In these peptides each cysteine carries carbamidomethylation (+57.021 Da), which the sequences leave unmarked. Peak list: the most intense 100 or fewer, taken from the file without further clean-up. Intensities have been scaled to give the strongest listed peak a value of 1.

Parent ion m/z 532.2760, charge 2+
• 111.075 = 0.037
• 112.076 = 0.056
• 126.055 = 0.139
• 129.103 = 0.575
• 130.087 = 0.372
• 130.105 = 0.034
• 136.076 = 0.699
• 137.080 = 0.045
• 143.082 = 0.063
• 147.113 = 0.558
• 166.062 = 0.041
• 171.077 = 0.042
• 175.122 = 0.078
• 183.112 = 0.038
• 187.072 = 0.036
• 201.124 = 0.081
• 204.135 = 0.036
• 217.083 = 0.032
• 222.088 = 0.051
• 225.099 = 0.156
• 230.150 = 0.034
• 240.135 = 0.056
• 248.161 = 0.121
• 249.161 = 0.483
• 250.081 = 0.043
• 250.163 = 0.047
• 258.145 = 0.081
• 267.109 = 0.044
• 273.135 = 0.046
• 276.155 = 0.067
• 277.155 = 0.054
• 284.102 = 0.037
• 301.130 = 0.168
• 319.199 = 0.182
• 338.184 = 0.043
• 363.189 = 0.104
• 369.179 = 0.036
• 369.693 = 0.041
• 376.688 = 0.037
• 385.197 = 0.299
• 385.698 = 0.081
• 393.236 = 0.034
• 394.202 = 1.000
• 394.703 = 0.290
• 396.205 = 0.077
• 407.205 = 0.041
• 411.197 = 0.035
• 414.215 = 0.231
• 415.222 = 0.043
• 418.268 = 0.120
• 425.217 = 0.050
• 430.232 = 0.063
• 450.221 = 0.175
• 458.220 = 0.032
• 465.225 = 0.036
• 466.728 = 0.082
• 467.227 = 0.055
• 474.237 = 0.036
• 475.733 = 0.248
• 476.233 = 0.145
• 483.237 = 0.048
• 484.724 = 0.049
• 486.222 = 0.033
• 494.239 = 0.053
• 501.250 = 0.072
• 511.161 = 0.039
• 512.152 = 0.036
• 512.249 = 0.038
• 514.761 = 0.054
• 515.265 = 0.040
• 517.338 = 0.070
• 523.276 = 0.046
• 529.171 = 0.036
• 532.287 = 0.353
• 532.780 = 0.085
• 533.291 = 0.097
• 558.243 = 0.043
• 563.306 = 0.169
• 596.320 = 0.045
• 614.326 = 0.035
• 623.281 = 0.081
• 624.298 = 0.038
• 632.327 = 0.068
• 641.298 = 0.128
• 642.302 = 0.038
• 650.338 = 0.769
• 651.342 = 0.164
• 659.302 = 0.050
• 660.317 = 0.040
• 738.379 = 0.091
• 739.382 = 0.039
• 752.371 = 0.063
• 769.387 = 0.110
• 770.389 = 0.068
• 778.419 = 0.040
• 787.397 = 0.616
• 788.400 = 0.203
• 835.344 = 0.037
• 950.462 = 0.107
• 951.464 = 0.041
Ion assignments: y1 +K at 147.113; y2 +E at 276.155; y3 +S at 363.189; y4 +S at 450.221; y5 +L at 563.306; y6 +S at 650.338; y7 +H at 787.397; y7++ at 394.202; y8 +Y at 950.462; y8++ at 475.733; b2 +LY at 277.155; b3 +H at 414.215; b4 +S at 501.250; b5 +L at 614.326; y1-H2O at 129.103; y1-NH3 at 130.087; y2-H2O at 258.145; y6-H2O at 632.327; y7-H2O at 769.387; y7-H2O++ at 385.197; y8-H2O++ at 466.728; b3-H2O at 396.205; b4-H2O at 483.237; b5-H2O at 596.320; a2 at 249.161; precursor-H2O++ at 523.276; internal-SL-H2O at 183.112; internal-SL at 201.124; internal-SE at 217.083; internal-HS at 225.099; internal-YH-CO at 273.135; internal-YH at 301.130; internal-HSL at 338.184; internal-HSLS at 425.217; Y immonium at 136.076; y1-H2O M+1 at 130.105; Y immonium M+1 at 137.080; a2 M+1 at 250.163; y7-H2O++ M+1 at 385.698; y7++ M+1 at 394.703; b3 M+1 at 415.222; y8-H2O++ M+1 at 467.227; y8++ M+1 at 476.233; y6 M+1 at 651.342; y7-H2O M+1 at 770.389; y7 M+1 at 788.400; y8 M+1 at 951.464
Best hit: LYHSLSSEK
P(correct): 0.99
PTMs: none; Elemental formula: C47H74N12O16

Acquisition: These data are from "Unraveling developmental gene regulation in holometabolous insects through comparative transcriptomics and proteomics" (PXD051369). The sample was sourced from Bombyx mori. The protease used was trypsin. Data were collected with HCD fragmentation on Orbitrap Exploris 480.